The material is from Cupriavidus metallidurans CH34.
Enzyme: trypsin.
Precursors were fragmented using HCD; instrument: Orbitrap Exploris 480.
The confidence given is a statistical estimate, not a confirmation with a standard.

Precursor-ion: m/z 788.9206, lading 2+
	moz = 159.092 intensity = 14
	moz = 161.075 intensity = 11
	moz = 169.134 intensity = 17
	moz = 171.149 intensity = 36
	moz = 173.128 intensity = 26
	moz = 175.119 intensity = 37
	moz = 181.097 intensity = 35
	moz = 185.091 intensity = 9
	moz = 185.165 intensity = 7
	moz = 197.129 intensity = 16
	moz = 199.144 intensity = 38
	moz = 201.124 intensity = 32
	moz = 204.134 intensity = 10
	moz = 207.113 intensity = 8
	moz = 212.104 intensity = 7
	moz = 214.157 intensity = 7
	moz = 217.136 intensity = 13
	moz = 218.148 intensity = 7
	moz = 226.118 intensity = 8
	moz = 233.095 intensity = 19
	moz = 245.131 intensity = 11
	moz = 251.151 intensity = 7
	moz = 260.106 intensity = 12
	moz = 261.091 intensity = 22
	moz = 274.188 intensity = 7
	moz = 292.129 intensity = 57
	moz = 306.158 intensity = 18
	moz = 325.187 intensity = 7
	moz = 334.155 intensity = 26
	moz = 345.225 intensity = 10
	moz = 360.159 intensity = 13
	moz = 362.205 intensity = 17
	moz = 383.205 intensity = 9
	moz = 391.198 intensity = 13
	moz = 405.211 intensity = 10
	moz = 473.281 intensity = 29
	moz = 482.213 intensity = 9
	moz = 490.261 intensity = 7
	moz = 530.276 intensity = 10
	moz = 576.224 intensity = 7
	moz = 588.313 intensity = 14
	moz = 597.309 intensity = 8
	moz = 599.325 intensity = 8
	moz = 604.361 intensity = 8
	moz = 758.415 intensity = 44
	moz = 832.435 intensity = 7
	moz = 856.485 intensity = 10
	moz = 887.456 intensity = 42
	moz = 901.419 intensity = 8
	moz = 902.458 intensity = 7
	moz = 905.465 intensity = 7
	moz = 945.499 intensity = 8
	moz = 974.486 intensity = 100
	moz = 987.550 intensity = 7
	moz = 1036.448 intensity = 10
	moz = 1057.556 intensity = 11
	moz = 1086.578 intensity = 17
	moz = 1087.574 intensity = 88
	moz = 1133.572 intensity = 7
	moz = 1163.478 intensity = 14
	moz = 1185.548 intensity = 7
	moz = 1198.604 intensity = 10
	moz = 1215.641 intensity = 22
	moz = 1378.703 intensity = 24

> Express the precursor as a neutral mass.
1575.827 Da, which is the difference m/z − 1.00728 multiplied by 2.

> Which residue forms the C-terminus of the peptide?
Arginine, i.e. R.

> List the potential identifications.
VVYQLSEGIDQAVR (prob. 0.99)

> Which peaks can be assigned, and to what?
974.49 y9
1087.57 y10
292.13 internal YQ
758.42 y7
887.46 y8
199.14 b2
175.12 y1
171.15 a2
201.12 internal LS
473.28 y4
173.13 internal LS-CO
1378.70 y12
1215.64 y11
362.21 b3
588.31 y5
391.20 internal VYQ
1198.60 y11-NH3
405.21 internal YQL
345.23 y3
599.33 y11-H2O++
274.19 y2
490.26 b4

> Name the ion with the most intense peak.
m/z 974.486 is labelled y9, which refers to the last 9 residues (SEGIDQAVR), charge 1+.